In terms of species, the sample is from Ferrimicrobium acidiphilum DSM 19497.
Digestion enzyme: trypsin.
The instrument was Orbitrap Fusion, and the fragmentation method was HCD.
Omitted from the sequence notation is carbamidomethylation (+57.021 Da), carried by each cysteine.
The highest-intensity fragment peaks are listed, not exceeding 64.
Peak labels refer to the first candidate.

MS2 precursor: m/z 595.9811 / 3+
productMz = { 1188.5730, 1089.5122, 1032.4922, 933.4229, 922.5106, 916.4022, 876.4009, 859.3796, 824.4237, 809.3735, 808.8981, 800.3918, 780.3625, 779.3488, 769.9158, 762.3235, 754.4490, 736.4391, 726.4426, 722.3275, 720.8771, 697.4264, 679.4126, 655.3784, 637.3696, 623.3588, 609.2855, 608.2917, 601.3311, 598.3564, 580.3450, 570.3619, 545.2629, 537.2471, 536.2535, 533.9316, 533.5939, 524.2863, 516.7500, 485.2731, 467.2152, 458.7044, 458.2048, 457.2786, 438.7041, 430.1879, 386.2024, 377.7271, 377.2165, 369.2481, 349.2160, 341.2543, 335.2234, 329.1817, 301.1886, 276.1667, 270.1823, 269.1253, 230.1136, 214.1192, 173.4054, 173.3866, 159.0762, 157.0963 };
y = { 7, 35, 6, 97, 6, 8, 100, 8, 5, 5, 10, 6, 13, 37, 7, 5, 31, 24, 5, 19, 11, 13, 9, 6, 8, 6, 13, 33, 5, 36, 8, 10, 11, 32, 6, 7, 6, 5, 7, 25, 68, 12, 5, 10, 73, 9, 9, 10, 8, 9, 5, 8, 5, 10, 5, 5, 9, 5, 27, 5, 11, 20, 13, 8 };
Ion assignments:
y2: 276.1667
y3: 377.2165
y4: 537.2471
y4++: 269.1253
y6: 722.3275
y7: 779.3488
y8: 876.4009
y8++: 438.7041
y9: 933.4229
y9++: 467.2152
y10: 1032.4922
y10++: 516.7500
y11: 1089.5122
y11++: 545.2629
y12: 1188.5730
b2: 159.0762
b3: 230.1136
b4: 329.1817
b5: 386.2024
b6: 485.2731
b7: 598.3564
b8: 697.4264
b9: 754.4490
y7-NH3: 762.3235
y8-NH3: 859.3796
y8-NH3++: 430.1879
y9-NH3: 916.4022
y9-H2O++: 458.2048
y9-NH3++: 458.7044
y11-H2O++: 536.2535
y16-H2O++: 769.9158
b7-H2O: 580.3450
b8-H2O: 679.4126
b9-H2O: 736.4391
a4: 301.1886
a6: 457.2786
a7: 570.3619
int VG: 157.0963
int GVG: 214.1192
int GVL: 270.1823
int VGVL: 369.2481
Best match: TGAVGVLVGVGPGNACTTR, 99%
Modified residues: only the fixed ones
Monoisotopic mass: 1784.9203 Da
Mass error: +0.6 ppm
Bond coverage: 15 of 18
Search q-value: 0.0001
Protein: Putative oxidoreductase (FEAC_05060, A0A0D8FWX2)
Protein's organism: Ferrimicrobium acidiphilum
Neutral mass: 1784.921 Da